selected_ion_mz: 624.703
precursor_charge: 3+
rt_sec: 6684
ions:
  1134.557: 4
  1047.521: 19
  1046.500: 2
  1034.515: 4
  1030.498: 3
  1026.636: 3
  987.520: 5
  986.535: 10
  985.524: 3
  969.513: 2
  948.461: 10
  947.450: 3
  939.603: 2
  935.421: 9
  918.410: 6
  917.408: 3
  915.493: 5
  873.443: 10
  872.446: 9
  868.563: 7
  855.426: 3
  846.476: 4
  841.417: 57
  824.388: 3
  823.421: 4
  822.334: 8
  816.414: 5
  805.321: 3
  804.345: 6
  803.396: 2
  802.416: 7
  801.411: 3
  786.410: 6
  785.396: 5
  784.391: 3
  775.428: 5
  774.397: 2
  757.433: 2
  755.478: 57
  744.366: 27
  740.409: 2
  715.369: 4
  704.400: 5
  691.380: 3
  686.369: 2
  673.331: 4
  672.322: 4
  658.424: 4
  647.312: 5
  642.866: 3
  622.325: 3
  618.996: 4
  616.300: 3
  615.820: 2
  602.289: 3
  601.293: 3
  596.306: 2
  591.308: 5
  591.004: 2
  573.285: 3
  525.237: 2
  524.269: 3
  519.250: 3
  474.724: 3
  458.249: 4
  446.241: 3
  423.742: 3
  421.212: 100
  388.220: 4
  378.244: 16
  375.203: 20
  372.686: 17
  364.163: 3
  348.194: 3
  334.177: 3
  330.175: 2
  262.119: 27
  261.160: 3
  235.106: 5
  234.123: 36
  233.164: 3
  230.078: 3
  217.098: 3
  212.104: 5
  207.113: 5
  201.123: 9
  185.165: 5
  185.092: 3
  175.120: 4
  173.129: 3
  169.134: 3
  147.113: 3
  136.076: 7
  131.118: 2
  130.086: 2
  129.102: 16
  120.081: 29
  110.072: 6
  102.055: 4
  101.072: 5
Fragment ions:
136.08 → immonium Y
175.12 → y1
207.11 → a2
217.10 → b2-H2O
235.11 → b2
334.18 → b3
378.24 → y7^2+
591.31 → b6
658.42 → y6
704.40 → b7
755.48 → y7
757.43 → b8-H2O
775.43 → b8
846.48 → b9
868.56 → y8
915.49 → b10-H2O
939.60 → y9
986.54 → b11-H2O
1026.64 → y10
Best match: YAVVSAIAASAIPSLVLAR
How sure: 0.99
Calculated monoisotopic mass: 1871.0880 Da | Bonds covered: 11 of 18 | Stretches of unproven order: Y1-A2, V4-A6, S14-A18

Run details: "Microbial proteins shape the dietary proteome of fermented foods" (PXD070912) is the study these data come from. Recorded for this sample: material: tempeh; extract: SDS lysate, S-Trap tryptic peptides. enzyme=trypsin. MS2 spectra: HCD, acquired on Orbitrap Exploris 480.